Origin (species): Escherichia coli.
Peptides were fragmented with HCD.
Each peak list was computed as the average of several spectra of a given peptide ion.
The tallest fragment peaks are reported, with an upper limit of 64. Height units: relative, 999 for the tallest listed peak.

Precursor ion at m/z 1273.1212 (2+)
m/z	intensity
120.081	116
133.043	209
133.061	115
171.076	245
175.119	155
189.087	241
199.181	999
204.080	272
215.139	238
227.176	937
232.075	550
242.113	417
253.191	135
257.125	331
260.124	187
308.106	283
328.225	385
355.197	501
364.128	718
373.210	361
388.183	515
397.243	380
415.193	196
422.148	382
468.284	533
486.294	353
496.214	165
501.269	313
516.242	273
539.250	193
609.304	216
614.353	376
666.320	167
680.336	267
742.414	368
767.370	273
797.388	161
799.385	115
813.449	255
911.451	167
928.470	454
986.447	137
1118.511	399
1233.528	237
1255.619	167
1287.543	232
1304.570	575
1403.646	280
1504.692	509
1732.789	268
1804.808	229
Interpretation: IITSAQQADITVADGSHVINFC(+57.02)AN (0.99)
Modifications: carbamidomethylation on C22
Protein: 2-amino-3-ketobutyrate coenzyme A ligase (kbl, P0AB77)
Position in protein: 27-50
Taxon: Escherichia coli
Order not fixed by the main ion series: S4-A5, G15-F21, C22-A23
Fragment matches:
133.061	y1
364.128	y3
1118.511	y10
1233.528	y11
1304.570	y12
1403.646	y13
1504.692	y14
1732.789	y16
227.176	b2
328.225	b3
486.294	b5
614.353	b6
742.414	b7
813.449	b8
928.470	b9
1287.543	y12-NH3
397.243	b4-H2O
468.284	b5-H2O
911.451	b9-NH3
199.181	a2
171.076	int(TS-H2O)
189.087	int(TS)
204.080	int(C(+57.02)A-CO)
215.139	int(IT)
232.075	int(C(+57.02)A)
242.113	int(TSA-H2O)
257.125	int(QQ)
260.124	int(TSA)
308.106	int(FC(+57.02))
373.210	int(ITSA)
388.183	int(TSAQ)
415.193	int(SAQQ)
422.148	int(NFC(+57.02))
120.081	immonium F
133.043	immonium C(cam)